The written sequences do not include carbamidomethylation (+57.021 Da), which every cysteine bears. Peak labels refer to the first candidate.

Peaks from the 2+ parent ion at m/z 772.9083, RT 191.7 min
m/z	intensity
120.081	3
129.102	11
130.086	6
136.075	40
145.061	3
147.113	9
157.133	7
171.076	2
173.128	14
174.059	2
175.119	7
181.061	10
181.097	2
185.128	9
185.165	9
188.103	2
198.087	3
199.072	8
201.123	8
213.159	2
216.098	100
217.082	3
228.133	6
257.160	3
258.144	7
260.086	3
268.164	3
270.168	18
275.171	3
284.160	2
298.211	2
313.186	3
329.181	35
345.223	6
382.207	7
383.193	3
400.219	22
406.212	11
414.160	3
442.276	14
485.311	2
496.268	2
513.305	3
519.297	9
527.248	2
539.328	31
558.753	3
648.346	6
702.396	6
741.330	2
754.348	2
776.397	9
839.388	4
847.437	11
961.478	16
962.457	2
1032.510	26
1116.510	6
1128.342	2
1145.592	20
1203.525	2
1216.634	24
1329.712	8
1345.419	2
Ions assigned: y1 +K at 147.113 | y2 +Q at 275.171 | y3 +M at 406.212 | y4 +L at 519.297 | y5 +E at 648.346 | y6 +Q at 776.397 | y7 +A at 847.437 | y8 +N at 961.478 | y9 +A at 1032.510 | y10 +L at 1145.592 | y11 +A at 1216.634 | y12 +I at 1329.712 | b2 +SQ at 216.098 | b3 +I at 329.181 | b4 +A at 400.219 | b5 +L at 513.305 | y1-H2O at 129.102 | y1-NH3 at 130.086 | y2-H2O at 257.160 | y2-NH3 at 258.144 | b2-H2O at 198.087 | b2-NH3 at 199.072 | b4-H2O at 382.207 | b4-NH3 at 383.193 | a2 at 188.103 | a5 at 485.311 | int(IA-CO) at 157.133 | int(IA) at 185.128 | int(IAL) at 298.211 | int(QIA) at 313.186
Proposed peptide: SQIALANAQELMQK
Confidence in the match: 0.99
Monoisotopic mass: 1543.8028 Da | Bond coverage: 12 of 13 | From protein: Mitochondrial import inner membrane translocase subunit (TRIADDRAFT_25370, B3RYB3) | Measured neutral mass: 1543.802 Da | Stretches of unproven order: S1-Q2

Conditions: This one is from Trichoplax sp. H2. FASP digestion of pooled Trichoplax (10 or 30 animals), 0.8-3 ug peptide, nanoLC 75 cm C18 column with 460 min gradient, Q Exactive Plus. Recorded for this sample: material: whole animals. Proteolysis was carried out with trypsin. Which fragmentation method? HCD.